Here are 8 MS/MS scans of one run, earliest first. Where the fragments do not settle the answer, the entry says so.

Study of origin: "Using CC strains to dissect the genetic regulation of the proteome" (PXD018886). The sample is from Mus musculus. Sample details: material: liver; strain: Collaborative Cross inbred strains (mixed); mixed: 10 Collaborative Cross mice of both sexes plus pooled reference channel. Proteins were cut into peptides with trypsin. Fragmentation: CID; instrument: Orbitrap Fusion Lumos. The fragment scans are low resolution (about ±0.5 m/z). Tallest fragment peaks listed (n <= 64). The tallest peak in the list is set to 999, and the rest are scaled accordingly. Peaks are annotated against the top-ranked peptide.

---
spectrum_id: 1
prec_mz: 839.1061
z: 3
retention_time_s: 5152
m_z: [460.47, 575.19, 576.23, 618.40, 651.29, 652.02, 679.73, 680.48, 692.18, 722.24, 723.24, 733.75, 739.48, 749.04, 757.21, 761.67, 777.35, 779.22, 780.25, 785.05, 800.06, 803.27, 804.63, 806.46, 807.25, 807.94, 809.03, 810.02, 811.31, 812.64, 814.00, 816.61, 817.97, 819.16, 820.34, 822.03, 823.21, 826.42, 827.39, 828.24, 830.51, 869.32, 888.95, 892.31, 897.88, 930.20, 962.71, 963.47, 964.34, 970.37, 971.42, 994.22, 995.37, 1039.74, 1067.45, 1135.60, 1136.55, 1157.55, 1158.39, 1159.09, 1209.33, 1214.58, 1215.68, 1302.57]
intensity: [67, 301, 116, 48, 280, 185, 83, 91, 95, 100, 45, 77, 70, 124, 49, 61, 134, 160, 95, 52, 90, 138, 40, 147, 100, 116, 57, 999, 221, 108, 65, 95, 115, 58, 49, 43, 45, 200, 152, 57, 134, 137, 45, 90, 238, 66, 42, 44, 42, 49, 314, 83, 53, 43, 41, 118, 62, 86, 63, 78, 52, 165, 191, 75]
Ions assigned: 575.19 y5, 722.24 y6, 779.22 y7, 892.31 y8, 963.47 y9, 651.29 y13 2+, 679.73 y14 2+, 739.48 b5, 826.42 b6, 1157.55 b9, 1214.58 b10, 777.35 b14 2+, 812.64 b15 2+, 869.32 b16 2+, 897.88 b17 2+, 971.42 b18 2+, 576.23 y5 isotope, 723.24 y6 isotope, 780.25 y7 isotope, 1158.39 b9 isotope
Best candidate: (+229.16)-GPLELSPAYGPPGSALGFPESSR
Confidence: 90%
Competing matches: n/a
Bonds covered: 9 of 22
Organism: Mus musculus
Order taken from the database: G1-L5, P7-Y9, P11-S14, P19-R23

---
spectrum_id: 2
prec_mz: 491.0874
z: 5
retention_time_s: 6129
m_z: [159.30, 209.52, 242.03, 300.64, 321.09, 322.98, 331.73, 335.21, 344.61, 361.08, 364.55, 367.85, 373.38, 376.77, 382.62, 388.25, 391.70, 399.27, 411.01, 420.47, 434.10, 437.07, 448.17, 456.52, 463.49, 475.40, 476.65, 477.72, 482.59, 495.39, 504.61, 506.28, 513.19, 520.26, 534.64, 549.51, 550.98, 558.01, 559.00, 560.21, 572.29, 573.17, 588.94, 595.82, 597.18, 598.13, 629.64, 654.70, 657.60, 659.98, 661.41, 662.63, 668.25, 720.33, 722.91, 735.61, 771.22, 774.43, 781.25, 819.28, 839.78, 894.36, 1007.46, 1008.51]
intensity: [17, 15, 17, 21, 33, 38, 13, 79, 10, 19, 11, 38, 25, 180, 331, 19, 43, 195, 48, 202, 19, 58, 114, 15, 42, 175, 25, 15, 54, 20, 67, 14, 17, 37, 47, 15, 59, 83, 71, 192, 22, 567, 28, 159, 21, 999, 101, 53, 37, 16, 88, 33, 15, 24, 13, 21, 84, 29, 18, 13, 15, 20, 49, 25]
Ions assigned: 475.40 y2, 661.41 y3, 774.43 y4, 598.13 y8 2+, 399.27 y8 3+, 654.70 y9 2+, 558.01 y12 3+, 595.82 y13 3+, 448.17 b5 2+, 1007.46 b6, 573.17 b7 2+, 629.64 b8 2+, 735.61 b10 2+, 771.22 b11 2+, 560.21 b12 3+, 382.62 b7 3+ or b4-H2O 2+, 1008.51 b6 isotope
Best candidate: (+229.16)-HDWLILHIPDAHLWVK(+229.16)
Confidence: 99%
Competing matches: n/a
Bonds covered: 11 of 15
Organism: Mus musculus
Order taken from the database: H1-W3, P9-D10, V15-K16

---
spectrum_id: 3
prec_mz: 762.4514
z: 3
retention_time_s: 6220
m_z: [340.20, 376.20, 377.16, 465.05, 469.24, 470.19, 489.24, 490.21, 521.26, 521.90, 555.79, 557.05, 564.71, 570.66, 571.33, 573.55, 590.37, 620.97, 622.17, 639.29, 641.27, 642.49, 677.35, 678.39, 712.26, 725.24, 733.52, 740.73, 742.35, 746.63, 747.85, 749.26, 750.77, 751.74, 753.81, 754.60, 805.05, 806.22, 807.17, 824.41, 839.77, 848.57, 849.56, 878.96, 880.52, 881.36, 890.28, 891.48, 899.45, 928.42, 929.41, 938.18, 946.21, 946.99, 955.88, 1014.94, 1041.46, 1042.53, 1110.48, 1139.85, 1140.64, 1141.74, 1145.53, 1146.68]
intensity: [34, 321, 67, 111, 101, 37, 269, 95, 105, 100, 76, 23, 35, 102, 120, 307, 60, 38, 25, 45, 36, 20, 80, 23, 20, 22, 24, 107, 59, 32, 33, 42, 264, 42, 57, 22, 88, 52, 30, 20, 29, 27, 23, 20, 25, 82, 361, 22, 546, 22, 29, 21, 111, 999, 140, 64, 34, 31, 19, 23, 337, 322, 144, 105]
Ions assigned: 376.20 y1, 489.24 y2, 590.37 y3, 677.35 y4, 1145.53 y8, 573.55 y8 2+, 928.42 b6, 1041.46 b7, 521.26 b7 2+, 1140.64 b8, 571.33 b8 2+, 740.73 b11 2+, 805.05 b12 2+, 848.57 b13 2+, 899.45 b14 2+, 955.88 b15 2+, 377.16 y1 isotope, 490.21 y2 isotope, 678.39 y4 isotope, 1146.68 y8 isotope
Best candidate: (+229.16)-LLSQQELVPELESTIK(+229.16)
Confidence: 99%
Competing matches: n/a
Bonds covered: 8 of 15
Organism: Mus musculus
Order taken from the database: L1-E6, P9-L11

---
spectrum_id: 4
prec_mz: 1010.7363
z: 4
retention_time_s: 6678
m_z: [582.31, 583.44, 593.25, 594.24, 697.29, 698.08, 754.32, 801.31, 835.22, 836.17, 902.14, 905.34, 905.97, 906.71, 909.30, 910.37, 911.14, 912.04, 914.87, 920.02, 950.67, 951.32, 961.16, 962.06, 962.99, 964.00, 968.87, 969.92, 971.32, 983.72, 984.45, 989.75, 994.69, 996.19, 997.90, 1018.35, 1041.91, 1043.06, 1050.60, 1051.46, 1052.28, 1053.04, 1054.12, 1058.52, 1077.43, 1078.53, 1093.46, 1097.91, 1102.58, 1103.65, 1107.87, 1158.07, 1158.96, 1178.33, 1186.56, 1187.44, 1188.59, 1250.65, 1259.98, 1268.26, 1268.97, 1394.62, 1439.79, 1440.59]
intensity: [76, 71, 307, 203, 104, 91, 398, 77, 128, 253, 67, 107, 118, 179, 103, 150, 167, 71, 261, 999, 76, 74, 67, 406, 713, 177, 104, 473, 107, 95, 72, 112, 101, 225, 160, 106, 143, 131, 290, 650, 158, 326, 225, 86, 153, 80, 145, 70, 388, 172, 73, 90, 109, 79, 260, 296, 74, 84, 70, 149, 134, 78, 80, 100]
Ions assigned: 909.30 y8, 1077.43 y10, 1440.59 y13, 968.87 y18 2+, 1050.60 y19 2+, 593.25 b3, 950.67 b6, 582.31 b8 2+, 1097.91 y20-H2O 2+, 1250.65 a9, 1078.53 y10 isotope
Best candidate: (+229.16)-SLYPLM(+15.99)NVDDLYGTLYVPQDGTM(+15.99)DPAGTC(+57.02)TTLTR
Confidence: 60%
Competing matches: n/a

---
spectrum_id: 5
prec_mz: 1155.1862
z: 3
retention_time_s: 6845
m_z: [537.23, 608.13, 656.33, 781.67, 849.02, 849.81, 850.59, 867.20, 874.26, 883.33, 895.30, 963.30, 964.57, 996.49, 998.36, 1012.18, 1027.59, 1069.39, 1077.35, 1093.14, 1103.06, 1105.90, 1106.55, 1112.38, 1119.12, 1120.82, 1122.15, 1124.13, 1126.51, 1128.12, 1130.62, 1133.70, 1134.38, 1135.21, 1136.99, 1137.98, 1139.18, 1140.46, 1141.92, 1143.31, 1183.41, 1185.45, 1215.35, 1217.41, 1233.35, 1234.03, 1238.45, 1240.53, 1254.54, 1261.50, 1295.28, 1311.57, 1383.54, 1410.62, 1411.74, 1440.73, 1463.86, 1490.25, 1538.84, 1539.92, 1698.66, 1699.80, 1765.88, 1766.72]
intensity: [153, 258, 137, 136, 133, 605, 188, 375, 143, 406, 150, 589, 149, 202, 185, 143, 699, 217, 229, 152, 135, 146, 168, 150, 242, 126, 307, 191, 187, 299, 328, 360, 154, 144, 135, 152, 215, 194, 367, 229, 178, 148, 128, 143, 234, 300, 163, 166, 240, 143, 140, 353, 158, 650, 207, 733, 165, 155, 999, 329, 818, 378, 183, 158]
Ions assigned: 537.23 y4, 608.13 y5, 867.20 y7, 998.36 y8, 1069.39 y9, 1183.41 y10, 1254.54 y11, 1383.54 y12, 1440.73 y13, 1765.88 y16, 883.33 y16 2+, 963.30 y17 2+, 1027.59 y18 2+, 1077.35 y19 2+, 1112.38 y20 2+, 996.49 b6, 1240.53 b8, 1311.57 b9, 1410.62 b10, 1538.84 b11, 1698.66 b12, 1105.90 b17 2+, 1234.03 b20 2+, 1411.74 b10 isotope, 1539.92 b11 isotope, 1699.80 b12 isotope, 1766.72 y16 isotope
Best candidate: (+229.16)-QFASWFDEAVQC(+57.02)PDIGEANAMC(+57.02)VATC(+57.02)TR
Confidence: 99%
Competing matches: n/a
Bonds covered: 15 of 27
Organism: Mus musculus
Order taken from the database: Q1-F6, D7-E8, P13-I15, C22-V23, T25-R28

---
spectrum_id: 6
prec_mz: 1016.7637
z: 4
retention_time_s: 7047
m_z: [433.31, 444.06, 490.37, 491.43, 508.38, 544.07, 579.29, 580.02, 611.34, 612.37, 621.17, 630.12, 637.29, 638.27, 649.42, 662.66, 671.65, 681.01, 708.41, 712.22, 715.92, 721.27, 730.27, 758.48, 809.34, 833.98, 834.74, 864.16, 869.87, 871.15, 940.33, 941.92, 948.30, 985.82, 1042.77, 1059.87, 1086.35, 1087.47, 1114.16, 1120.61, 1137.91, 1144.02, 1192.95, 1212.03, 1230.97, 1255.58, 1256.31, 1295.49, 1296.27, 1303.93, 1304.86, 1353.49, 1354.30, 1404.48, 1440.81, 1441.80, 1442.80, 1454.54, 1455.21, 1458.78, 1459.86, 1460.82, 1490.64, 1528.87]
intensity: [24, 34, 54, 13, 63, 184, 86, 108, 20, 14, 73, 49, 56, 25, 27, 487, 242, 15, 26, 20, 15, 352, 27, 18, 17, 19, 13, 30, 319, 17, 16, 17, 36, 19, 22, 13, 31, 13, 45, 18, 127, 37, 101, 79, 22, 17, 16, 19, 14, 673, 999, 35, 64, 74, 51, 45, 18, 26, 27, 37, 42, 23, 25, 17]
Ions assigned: 433.31 y2, 490.37 y3, 637.29 y4, 708.41 y5, 1459.86 y11, 1303.93 y21 2+, 869.87 y21 3+, 1353.49 y22 2+, 1454.54 y24 2+, 611.34 b3, 444.06 b5 2+, 508.38 b6 2+, 544.07 b7 2+, 579.29 b8 2+, 630.12 b9 2+, 1458.78 b11, 671.65 b10-H2O 2+, 491.43 y3 isotope, 638.27 y4 isotope, 1460.82 y11 isotope
Best candidate: (+229.16)-MLHFQEAATTVPPMC(+57.02)LLPNSHYEQVMTAFGGK(+229.16)
Confidence: 99%
Competing matches: n/a
Bonds covered: 13 of 31
Organism: Mus musculus
Order taken from the database: M1-H3, F4-Q5, P12-H21, Y22-T27, G31-K32

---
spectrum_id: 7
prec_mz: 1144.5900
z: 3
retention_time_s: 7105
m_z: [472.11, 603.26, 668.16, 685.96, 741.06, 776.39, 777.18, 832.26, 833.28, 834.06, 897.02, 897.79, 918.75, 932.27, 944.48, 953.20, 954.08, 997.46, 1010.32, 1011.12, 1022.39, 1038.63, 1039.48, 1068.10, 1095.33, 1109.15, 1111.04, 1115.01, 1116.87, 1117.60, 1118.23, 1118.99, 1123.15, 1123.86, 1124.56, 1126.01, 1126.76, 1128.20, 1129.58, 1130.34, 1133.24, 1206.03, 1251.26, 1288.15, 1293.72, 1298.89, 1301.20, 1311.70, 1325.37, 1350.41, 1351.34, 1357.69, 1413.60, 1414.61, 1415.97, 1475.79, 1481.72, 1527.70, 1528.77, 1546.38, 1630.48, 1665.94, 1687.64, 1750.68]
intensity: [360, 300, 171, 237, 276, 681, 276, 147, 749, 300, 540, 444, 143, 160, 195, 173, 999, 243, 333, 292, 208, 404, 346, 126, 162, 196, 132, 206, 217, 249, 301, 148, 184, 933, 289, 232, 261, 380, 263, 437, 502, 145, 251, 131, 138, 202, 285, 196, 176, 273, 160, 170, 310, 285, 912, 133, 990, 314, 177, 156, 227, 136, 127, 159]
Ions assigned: 472.11 y4, 603.26 y5, 833.28 y7, 932.27 y8, 1095.33 y9, 1413.60 y13, 1109.15 y20 2+, 944.48 b8, 741.06 b13 2+, 776.39 b14 2+, 897.02 b16 2+, 1010.32 b18 2+, 1038.63 b19 2+, 997.46 b9-H2O, 1414.61 y13 isotope
Best candidate: (+229.16)-LAASEAATAISHQAIQILGGM(+15.99)GYVTEMPAER
Confidence: 98%
Competing matches: n/a
Bonds covered: 12 of 30
Organism: Mus musculus
Order taken from the database: L1-T8, A9-S11, H12-Q13, I15-Q16, G20-G22, T25-E26, P28-R31

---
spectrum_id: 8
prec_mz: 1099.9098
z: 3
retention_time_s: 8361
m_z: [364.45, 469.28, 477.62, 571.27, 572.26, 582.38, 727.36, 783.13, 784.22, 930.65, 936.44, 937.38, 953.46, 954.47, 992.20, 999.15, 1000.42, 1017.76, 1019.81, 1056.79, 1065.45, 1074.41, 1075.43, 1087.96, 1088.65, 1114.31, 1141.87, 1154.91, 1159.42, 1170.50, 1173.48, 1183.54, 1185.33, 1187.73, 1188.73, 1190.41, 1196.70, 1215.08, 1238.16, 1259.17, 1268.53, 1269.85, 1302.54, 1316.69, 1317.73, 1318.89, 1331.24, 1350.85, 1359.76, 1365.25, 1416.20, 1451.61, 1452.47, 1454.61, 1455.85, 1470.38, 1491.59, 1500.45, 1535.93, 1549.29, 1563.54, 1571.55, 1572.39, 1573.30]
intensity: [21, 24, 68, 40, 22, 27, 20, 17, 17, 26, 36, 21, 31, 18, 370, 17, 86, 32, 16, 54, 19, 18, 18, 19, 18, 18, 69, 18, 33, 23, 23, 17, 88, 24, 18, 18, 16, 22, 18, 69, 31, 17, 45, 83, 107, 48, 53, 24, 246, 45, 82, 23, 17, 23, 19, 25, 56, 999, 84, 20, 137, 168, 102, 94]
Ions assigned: 571.27 y4, 727.36 y5, 364.45 y5 2+, 953.46 y7, 469.28 b3, 582.38 b4, 930.65 b8, 1017.76 b9, 1187.73 b11, 1316.69 b12, 936.44 y7-NH3, 937.38 y7-NH3 isotope, 954.47 y7 isotope, 1188.73 b11 isotope
Best candidate: (+229.16)-APALGGSFSGLEPMGLLWAMEPERPLWR
Confidence: 90%
Competing matches: n/a
Bonds covered: 9 of 27
Organism: Mus musculus
Order taken from the database: A1-A3, G5-F8, G10-L11, P13-E21, P22-E23, P25-R28